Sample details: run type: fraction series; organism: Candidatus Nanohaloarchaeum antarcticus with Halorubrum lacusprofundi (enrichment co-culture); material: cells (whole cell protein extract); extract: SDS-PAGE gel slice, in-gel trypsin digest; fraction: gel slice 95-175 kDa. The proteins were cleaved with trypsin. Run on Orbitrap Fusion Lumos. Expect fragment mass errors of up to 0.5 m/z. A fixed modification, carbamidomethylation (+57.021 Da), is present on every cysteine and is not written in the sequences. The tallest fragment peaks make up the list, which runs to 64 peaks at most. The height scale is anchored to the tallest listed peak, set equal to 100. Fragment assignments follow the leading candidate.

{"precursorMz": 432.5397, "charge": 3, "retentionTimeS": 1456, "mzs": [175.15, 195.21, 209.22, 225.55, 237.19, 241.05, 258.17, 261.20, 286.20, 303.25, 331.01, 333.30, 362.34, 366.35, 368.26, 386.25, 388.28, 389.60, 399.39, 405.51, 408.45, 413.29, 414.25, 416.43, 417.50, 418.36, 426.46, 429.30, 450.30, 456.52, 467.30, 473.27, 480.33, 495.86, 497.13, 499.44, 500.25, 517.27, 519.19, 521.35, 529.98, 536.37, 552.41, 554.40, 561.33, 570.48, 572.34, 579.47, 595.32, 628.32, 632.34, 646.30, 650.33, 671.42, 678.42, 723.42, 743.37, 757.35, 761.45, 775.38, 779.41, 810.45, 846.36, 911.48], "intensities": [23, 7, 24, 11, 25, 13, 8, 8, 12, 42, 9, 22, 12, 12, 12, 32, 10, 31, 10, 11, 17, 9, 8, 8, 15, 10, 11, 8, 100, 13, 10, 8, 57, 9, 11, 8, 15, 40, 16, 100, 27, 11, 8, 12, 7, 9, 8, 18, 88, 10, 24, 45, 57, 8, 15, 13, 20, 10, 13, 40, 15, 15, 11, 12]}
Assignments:
m/z 175.15: y(1)
m/z 303.25: y(2)
m/z 450.30: y(3)
m/z 521.35: y(4)
m/z 261.20: y(4)²⁺
m/z 650.33: y(5)
m/z 779.41: y(6)
m/z 386.25: b(3)
m/z 517.27: b(4)
m/z 646.30: b(5)
m/z 775.38: b(6)
m/z 388.28: b(6)²⁺
m/z 846.36: b(7)
m/z 561.33: b(9)²⁺
m/z 286.20: y(2)-NH3
m/z 368.26: b(3)-H2O
m/z 500.25: b(4)-NH3
m/z 628.32: b(5)-H2O
m/z 757.35: b(6)-H2O
m/z 552.41: b(9)-H2O²⁺
Peptide: KQEMEEAFQR (prob. 0.99)
Modifications: none
Chemical formula: C54H86N16O19S
Calculated mass: 1294.5976 Da
Matched intensity: 46%
Bonds covered: 7 of 9
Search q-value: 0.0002
Stretches of unproven order: K1-E3